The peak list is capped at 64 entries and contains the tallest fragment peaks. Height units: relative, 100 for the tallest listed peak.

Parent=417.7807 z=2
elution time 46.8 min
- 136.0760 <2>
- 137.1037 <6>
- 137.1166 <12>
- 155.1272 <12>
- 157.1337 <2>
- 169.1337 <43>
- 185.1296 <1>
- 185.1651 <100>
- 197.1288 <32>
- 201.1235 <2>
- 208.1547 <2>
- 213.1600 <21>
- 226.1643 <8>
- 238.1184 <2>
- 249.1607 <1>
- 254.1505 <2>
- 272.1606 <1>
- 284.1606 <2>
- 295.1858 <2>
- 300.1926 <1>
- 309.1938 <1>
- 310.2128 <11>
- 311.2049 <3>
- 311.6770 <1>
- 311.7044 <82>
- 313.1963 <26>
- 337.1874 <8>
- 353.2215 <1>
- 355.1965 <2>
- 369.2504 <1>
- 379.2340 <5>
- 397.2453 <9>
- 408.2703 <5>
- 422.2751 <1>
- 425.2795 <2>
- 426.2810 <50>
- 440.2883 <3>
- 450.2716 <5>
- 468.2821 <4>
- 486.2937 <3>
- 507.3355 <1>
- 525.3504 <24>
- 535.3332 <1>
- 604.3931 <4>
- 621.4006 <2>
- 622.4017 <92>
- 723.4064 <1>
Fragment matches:
y1 +K(+8) 155.1272
y2 +A 226.1643
y3 +S 313.1963
y4 +L 426.2810
y5 +V 525.3504
y6 +P 622.4017
y6++ 311.7044
b2 +LV 213.1600
b3 +P 310.2128
y1-H2O 137.1166
y2-H2O 208.1547
y3-H2O 295.1858
y4-H2O 408.2703
y5-H2O 507.3355
y6-H2O 604.3931
a2 185.1651
VP-CO internal 169.1337
VP internal 197.1288
LS internal 201.1235
LSA-H2O internal 254.1505
LSA internal 272.1606
VLS internal 300.1926
PVLS internal 397.2453
PVLSA internal 468.2821
Peptide matches:
* LVPVLSAK(+8): high, 99%
Chemical formula: C33[13C]6H71N7[15N]2O10 | Theoretical neutral mass: 833.5466 Da | Mass error: +0.3 ppm | Bonds covered: 6 of 7 | Precursor neutral mass: 833.547 Da

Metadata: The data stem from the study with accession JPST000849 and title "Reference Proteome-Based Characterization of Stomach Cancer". The analysed material came from Homo sapiens. Recorded for this sample: strain: SNU-1; material: cells; health: stomach cancer; fraction: fraction 7. Protein cleavage by trypsin. Acquisition details: instrument Q Exactive, fragmentation HCD.